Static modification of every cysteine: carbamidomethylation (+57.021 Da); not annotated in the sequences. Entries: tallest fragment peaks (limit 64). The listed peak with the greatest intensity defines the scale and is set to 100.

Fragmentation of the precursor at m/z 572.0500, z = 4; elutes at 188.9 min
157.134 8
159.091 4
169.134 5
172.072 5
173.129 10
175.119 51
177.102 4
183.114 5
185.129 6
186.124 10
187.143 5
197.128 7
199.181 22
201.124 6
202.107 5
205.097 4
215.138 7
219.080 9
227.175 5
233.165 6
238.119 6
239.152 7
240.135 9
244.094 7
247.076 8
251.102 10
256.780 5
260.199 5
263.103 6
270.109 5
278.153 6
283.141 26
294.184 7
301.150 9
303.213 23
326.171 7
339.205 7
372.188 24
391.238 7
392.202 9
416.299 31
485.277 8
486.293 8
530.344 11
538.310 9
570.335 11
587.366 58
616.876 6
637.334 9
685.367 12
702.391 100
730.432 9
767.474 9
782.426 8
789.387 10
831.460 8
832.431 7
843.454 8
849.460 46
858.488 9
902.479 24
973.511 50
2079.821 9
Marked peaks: 175.119 (y1), 303.213 (y2), 416.299 (y3), 530.344 (y4), 587.366 (y5), 294.184 (y5^2+), 702.391 (y6), 849.460 (y7), 301.150 (b3), 372.188 (b4), 485.277 (b5), 637.334 (b11^2+), 570.335 (y5-NH3), 685.367 (y6-NH3), 831.460 (y7-H2O), 832.431 (y7-NH3), 283.141 (b3-H2O), 157.134 (int AL-CO), 172.072 (int GN), 185.129 (int AL), 186.124 (int GK), 244.094 (int QD), 263.103 (int FD)
Candidate: DGKALERFLQDYFDGNLKR
Chance of being right: 99%
Other possibilities: -
Theoretical neutral mass: 2284.1600 Da
Share of listed intensity explained: 58%
Protein: Protein disulfide-isomerase A3 (PDIA3, P30101)
Residues: 345-363

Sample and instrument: Sample species: Homo sapiens. Experimental condition: material: colon mucosa biopsy (sigmoid); clinical group: ulcerative colitis (non-inflamed tissue); method: nanoLC C18, Q Exactive Plus, positive DDA, label-free. Protease used: trypsin. Fragmentation used: HCD.